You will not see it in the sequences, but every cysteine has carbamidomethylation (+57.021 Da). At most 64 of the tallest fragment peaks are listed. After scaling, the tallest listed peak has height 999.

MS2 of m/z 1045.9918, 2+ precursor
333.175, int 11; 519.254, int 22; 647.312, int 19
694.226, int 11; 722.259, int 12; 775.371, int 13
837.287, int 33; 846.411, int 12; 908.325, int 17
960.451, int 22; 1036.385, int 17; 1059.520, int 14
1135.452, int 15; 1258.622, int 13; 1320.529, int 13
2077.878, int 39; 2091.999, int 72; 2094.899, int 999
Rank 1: no confident match

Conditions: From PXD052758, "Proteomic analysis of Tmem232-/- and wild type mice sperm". Taxon: Mus musculus. The sample: material: sperm from caudal epididymis; time: 8 weeks old; multiplexed genotypes: Tmem232 knockout and wild type. The peptides come from proteins digested with trypsin. Source instrument: timsTOF Pro. Fragments with a clear isotope pattern were recalculated as singly charged ions.